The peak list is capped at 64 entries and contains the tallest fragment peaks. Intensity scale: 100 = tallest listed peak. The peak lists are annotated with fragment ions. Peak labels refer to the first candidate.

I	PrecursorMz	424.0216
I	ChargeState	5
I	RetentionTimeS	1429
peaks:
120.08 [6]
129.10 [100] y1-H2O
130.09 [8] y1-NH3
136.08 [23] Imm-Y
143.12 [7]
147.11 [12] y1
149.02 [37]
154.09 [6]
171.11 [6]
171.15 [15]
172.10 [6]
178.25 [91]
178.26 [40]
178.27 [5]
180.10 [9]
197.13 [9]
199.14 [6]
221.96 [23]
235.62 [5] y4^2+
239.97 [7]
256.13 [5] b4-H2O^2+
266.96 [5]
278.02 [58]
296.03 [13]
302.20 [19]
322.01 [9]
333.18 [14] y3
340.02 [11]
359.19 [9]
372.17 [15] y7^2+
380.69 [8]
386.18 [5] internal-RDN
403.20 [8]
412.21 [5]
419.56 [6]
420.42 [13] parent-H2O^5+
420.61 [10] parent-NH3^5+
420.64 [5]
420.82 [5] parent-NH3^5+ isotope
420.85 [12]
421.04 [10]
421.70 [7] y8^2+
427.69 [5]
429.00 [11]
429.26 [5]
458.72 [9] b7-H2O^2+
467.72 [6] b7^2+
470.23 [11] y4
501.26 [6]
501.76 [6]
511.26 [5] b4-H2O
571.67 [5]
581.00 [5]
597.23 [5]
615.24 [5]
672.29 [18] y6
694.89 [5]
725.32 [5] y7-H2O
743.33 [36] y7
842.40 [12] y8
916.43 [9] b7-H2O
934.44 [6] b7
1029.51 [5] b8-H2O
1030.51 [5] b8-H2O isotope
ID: EKRDNYQIKVVASDHGEK
Est. probability: 90%
Monoisotopic mass: 2115.0709 Da; Mass error: +0.3 ppm; Cleavages seen: 7 of 17; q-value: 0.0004; Stretches of unproven order: E1-Q7, I8-V10, S13-D14, G16-E17

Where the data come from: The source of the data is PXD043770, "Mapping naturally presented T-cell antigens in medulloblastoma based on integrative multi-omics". The sample was taken from Homo sapiens. Experimental condition: material: brain tumor tissue; clinical group: medulloblastoma; extract: HLA class II immunoprecipitation (Tü39 and L243). The peptides were analyzed without enzymatic digestion. MS instrument: Orbitrap Fusion Lumos | fragmentation: HCD.